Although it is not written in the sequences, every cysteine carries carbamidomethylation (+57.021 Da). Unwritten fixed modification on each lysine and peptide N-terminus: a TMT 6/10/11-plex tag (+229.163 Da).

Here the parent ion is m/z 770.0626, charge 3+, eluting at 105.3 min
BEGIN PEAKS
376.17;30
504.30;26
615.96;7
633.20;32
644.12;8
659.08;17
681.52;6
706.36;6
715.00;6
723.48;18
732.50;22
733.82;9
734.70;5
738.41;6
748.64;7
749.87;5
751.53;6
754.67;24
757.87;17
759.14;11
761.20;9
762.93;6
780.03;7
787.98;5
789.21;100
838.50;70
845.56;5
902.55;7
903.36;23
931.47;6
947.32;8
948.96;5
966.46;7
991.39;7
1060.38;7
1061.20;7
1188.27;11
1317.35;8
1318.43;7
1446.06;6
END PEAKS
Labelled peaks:
789.21: y11++ or b12++
838.50: b13++
633.20: y3
376.17: y1
504.30: y2
903.36: b14++
732.50: y4
723.48: b11++
659.08: b10++
1188.27: b9
1317.35: b10
947.32: b7
644.12: b4
991.39: y6
1060.38: b8
1318.43: b10 iso1
681.52: y9++
Call: LDGESSELQEQMVEQK 0.99
Modified residues: only the fixed ones | Calculated mass: 2307.1670 Da | Matched intensity: 69% | Cleavages seen: 10 of 15 | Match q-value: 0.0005 | Organism: Mus musculus | Observed mass: 2307.166 Da

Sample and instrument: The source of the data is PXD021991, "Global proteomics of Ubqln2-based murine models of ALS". Species in the dataset: Homo sapiens and Mus musculus. The digest was prepared with trypsin. Fragmentation type: CID. Expect fragment mass errors of up to 0.5 m/z.